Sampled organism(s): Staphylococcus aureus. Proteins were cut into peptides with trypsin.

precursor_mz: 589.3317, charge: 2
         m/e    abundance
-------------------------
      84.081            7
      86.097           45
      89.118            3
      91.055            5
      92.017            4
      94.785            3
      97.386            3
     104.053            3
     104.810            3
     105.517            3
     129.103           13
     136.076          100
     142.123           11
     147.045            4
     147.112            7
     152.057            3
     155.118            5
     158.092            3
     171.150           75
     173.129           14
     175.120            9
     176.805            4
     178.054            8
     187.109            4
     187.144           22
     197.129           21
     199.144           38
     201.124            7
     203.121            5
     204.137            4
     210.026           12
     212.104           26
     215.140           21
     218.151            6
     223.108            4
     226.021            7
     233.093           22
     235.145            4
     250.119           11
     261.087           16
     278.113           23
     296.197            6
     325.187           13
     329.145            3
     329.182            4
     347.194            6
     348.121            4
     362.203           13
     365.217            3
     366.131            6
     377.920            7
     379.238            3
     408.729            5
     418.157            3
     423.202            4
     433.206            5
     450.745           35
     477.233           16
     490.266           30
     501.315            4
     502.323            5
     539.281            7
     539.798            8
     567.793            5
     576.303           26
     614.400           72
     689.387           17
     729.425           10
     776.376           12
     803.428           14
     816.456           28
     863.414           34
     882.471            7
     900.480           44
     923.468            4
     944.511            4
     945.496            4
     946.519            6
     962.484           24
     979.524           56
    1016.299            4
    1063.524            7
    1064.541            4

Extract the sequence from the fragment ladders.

Given a precursor m/z of 589.3317 and a charge of 2+, the neutral mass equals 1176.649 Da.

y ladder, read from the C-terminal end, beginning with water plus a proton (19.018):
y1 175.120: +156.102 = R
y(n) 614.400: +439.280 = a gap of unknown composition
y(n) 729.425: +115.025 = D
y(n) 816.456: +87.031 = S
y(n) 979.524: +163.068 = Y
From the final y ion to the whole peptide (MH+): 198.13 = possibly V + V

Series: b; read from: N-terminus; start: a proton (1.007):
b2 199.144: +198.137 = possibly V + V
b3 362.203: +163.059 = Y

What the steps support is <198.137>YSD<439.280>R; they leave the rest open.

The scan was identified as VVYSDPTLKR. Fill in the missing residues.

The gap of 198.137 is VV, calculated 198.137.
The gap of 439.280 is PTLK, calculated 439.279.
Total: 1176.650 Da calculated, 1176.649 Da from the precursor.

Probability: 0.99
Explained peaks: 175.12 [y1]; 614.40 [y5]; 729.43 [y6]; 365.22 [y6 2+]; 816.46 [y7]; 408.73 [y7 2+]; 979.52 [y8]; 490.27 [y8 2+]; 539.80 [y9 2+]; 199.14 [b2]; 362.20 [b3]; 158.09 [y1-NH3]; 962.48 [y8-NH3]; 171.15 [a2]; 187.14 [internal TL-CO]; 197.13 [internal TL-H2O]; 215.14 [internal TL]; 348.12 [internal YSD-H2O]; 366.13 [internal YSD]; 84.08 [immonium K-NH3]; 86.10 [immonium L/I]; 136.08 [immonium Y]
Likely also present: YNPNIVDGTGK, 2+, precursor 589.30. Ions: 147.11 [y1]; 204.14 [y2]; 278.11 [b2]; 477.23 [y5]; 576.30 [y6]; 689.39 [y7]; 803.43 [y8]; 900.48 [y9]